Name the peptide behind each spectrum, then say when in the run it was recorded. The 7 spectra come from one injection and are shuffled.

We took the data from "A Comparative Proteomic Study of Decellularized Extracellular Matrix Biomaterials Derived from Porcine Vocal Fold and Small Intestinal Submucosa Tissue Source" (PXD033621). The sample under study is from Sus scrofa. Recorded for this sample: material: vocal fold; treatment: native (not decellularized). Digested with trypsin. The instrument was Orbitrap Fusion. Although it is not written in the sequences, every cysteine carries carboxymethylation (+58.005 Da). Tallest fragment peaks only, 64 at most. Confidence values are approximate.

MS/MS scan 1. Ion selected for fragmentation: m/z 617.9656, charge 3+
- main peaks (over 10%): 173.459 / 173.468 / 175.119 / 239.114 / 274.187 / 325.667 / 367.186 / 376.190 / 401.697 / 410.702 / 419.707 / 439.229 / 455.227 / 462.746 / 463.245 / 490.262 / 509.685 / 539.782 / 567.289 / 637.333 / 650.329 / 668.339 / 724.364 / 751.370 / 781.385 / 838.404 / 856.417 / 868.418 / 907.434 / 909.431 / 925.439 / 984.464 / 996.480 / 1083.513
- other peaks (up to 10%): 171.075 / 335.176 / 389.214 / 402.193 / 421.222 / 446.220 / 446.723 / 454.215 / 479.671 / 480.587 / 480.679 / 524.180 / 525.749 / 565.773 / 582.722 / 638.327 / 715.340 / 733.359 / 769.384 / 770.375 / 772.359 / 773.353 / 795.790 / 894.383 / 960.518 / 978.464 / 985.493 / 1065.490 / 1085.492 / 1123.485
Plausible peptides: {"HTSLQTTSAGSGSFTDVR": "firm"}
Peak labels: 175.119 y1+; 274.187 y2+; 389.214 y3+; 490.262 y4+; 637.333 y5+; 724.364 y6+; 781.385 y7+; 868.418 y8+; 925.439 y9+; 996.480 y10+; 1083.513 y11+; 239.114 b2+; 439.229 b4+; 567.289 b5+; 668.339 b6+; 769.384 b7+; 856.417 b8+; 907.434 y9-H2O+; 454.215 y9-H2O++; 978.464 y10-H2O+; 1065.490 y11-H2O+; 421.222 b4-H2O+; 650.329 b6-H2O+; 325.667 b6-H2O++; 751.370 b7-H2O+; 376.190 b7-H2O++; 838.404 b8-H2O+; 419.707 b8-H2O++; 455.227 b9-H2O++
Elution time: 32.2 minutes

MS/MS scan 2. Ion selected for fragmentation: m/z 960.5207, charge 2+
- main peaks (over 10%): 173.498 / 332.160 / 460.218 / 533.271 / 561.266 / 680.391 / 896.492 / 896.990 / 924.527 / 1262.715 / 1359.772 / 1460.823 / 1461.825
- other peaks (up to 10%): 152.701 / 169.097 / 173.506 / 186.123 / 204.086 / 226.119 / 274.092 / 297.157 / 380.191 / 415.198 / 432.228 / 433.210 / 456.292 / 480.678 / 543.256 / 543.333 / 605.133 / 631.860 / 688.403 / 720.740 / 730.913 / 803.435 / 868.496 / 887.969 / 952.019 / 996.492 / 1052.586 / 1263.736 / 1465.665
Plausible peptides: {"GAPAYTPPLQGPQVSPLAR": "firm"}
Peak labels: 456.292 y4+; 543.333 y5+; 924.527 y9+; 1052.586 y10+; 1262.715 y12+; 631.860 y12++; 1359.772 y13+; 680.391 y13++; 1460.823 y14+; 730.913 y14++; 896.492 y17++; 226.119 b3+; 297.157 b4+; 460.218 b5+; 561.266 b6+; 803.435 y15-H2O++; 887.969 y17-NH3++; 543.256 b6-H2O+; 432.228 a5+; 533.271 a6+; 952.019 p-NH3++; 169.097 internal AP; 332.160 internal PAY; 433.210 internal PAYT; 896.990 y17++ iso1; 1461.825 y14+ iso1
Elution time: 73.6 minutes

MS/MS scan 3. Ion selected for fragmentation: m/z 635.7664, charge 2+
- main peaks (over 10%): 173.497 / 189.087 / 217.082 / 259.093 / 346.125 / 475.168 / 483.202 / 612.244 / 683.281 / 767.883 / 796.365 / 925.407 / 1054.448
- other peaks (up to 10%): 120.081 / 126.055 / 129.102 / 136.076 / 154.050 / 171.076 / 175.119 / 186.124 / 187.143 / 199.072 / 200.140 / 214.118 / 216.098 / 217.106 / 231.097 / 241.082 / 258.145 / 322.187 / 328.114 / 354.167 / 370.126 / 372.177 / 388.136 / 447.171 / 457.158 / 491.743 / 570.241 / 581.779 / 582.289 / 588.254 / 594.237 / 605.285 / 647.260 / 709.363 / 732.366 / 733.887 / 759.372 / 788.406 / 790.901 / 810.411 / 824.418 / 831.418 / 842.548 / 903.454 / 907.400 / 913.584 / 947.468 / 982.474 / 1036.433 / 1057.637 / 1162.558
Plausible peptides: {"SEEELAECFR": "firm"}
Peak labels: 175.119 y1+; 322.187 y2+; 483.202 y3+; 612.244 y4+; 683.281 y5+; 796.365 y6+; 925.407 y7+; 1054.448 y8+; 217.082 b2+; 346.125 b3+; 475.168 b4+; 588.254 b5+; 594.237 y4-H2O+; 907.400 y7-H2O+; 1036.433 y8-H2O+; 199.072 b2-H2O+; 328.114 b3-H2O+; 457.158 b4-H2O+; 570.241 b5-H2O+; 189.087 a2+; 447.171 a4+; 231.097 internal EE-CO; 241.082 internal EE-H2O; 259.093 internal EE; 354.167 internal EEL-H2O; 370.126 internal EEE-H2O; 372.177 internal EEL; 388.136 internal EEE; 120.081 F immonium
Elution time: 57.6 minutes

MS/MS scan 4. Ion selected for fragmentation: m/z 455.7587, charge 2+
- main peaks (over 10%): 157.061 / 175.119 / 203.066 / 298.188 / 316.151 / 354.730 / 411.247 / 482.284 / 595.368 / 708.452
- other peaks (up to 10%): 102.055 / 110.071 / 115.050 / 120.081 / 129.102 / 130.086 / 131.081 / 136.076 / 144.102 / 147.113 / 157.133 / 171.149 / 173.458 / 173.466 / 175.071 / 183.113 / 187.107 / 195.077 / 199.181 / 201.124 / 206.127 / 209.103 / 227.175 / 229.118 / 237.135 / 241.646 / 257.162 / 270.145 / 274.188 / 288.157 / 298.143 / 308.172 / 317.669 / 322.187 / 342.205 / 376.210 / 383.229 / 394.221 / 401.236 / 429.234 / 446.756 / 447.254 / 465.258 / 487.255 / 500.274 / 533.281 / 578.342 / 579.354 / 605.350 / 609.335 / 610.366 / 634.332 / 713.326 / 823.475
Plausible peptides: {"SDLLAHVR": "firm"}
Peak labels: 175.119 y1+; 274.188 y2+; 411.247 y3+; 482.284 y4+; 241.646 y4++; 595.368 y5+; 298.188 y5++; 708.452 y6+; 354.730 y6++; 823.475 y7+; 203.066 b2+; 316.151 b3+; 429.234 b4+; 500.274 b5+; 257.162 y2-NH3+; 394.221 y3-NH3+; 465.258 y4-NH3+; 578.342 y5-NH3+; 298.143 b3-H2O+; 175.071 a2+; 288.157 a3+; 446.756 p-H2O++; 199.181 internal LL-CO; 201.124 internal DL-CO; 209.103 internal AH; 227.175 internal LL; 229.118 internal DL; 237.135 internal HV; 308.172 internal AHV; 322.187 internal LAH; 342.205 internal DLL; 110.071 H immonium
Elution time: 28.4 minutes

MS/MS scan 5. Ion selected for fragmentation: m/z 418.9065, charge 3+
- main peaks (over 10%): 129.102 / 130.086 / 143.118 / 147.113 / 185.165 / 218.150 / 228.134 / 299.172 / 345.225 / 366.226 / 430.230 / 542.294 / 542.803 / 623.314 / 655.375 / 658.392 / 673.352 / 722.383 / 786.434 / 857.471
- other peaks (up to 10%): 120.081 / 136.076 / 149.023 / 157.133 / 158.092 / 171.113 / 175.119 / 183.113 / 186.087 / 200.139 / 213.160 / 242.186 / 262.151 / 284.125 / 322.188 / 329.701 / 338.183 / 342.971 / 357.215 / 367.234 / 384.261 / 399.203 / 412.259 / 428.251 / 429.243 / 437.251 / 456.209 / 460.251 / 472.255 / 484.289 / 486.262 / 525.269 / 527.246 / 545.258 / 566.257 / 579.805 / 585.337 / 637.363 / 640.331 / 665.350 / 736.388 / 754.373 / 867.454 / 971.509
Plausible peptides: {"GIINAIKDPDAK": "firm"}
Peak labels: 147.113 y1+; 218.150 y2+; 430.230 y4+; 545.258 y5+; 673.352 y6+; 786.434 y7+; 857.471 y8+; 429.243 y8++; 971.509 y9+; 486.262 y9++; 542.803 y10++; 171.113 b2+; 129.102 y1-H2O+; 130.086 y1-NH3+; 200.139 y2-H2O+; 527.246 y5-H2O+; 143.118 a2+; 158.092 internal NA-CO; 186.087 internal NA; 228.134 internal IN; 242.186 internal IK; 284.125 internal PDA; 299.172 internal INA; 357.215 internal IKD; 428.251 internal AIKD; 456.209 internal KDPD
Elution time: 38.8 minutes

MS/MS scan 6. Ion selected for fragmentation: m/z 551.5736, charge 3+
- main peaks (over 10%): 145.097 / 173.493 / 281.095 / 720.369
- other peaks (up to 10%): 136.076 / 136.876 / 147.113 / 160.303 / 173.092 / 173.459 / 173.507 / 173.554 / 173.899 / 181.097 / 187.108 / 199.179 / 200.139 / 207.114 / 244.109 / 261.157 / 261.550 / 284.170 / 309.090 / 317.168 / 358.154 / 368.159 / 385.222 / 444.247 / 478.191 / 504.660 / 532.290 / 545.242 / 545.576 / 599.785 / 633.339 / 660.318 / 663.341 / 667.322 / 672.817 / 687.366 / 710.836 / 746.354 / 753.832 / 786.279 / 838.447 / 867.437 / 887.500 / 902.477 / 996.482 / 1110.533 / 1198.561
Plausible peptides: {"FCFSNEFSTFTHK": "firm"}
Peak labels: 147.113 y1+; 284.170 y2+; 385.222 y3+; 532.290 y4+; 633.339 y5+; 317.168 y5++; 720.369 y6+; 867.437 y7+; 996.482 y8+; 1110.533 y9+; 672.817 y11++; 309.090 b2+; 786.279 b6+; 281.095 a2+; 545.576 p-H2O+++; 478.191 internal FSNE
Elution time: 89.0 minutes

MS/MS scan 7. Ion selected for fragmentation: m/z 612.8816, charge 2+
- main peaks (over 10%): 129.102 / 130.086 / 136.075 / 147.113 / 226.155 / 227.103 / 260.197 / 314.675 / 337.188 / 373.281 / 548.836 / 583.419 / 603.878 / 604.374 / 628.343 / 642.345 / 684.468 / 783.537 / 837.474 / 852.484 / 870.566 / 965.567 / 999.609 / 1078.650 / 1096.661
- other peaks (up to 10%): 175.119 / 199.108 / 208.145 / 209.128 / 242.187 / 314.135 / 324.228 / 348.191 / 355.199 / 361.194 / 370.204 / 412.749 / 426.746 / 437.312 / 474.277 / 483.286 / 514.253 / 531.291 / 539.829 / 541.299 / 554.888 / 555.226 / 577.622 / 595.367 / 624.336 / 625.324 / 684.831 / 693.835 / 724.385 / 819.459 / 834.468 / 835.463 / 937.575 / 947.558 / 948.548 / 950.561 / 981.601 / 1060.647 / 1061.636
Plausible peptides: {"KPESVTPLILK": "firm"}
Peak labels: 147.113 y1+; 260.197 y2+; 373.281 y3+; 583.419 y5+; 684.468 y6+; 783.537 y7+; 870.566 y8+; 999.609 y9+; 1096.661 y10+; 548.836 y10++; 226.155 b2+; 355.199 b3+; 541.299 b5+; 642.345 b6+; 370.204 b7++; 852.484 b8+; 426.746 b8++; 965.567 b9+; 483.286 b9++; 1078.650 b10+; 539.829 b10++; 129.102 y1-H2O+; 130.086 y1-NH3+; 242.187 y2-H2O+; 981.601 y9-H2O+; 208.145 b2-H2O+; 209.128 b2-NH3+; 337.188 b3-H2O+; 624.336 b6-H2O+; 625.324 b6-NH3+; 361.194 b7-H2O++; 834.468 b8-H2O+; 835.463 b8-NH3+; 947.558 b9-H2O+; 948.548 b9-NH3+; 474.277 b9-H2O++; 1060.647 b10-H2O+; 937.575 a9+; 603.878 p-H2O++; 604.374 p-NH3++; 199.108 internal TP; 227.103 internal PE; 314.135 internal PES; 324.228 internal PLI; 437.312 internal PLIL; 514.253 internal PESVT
Elution time: 43.8 minutes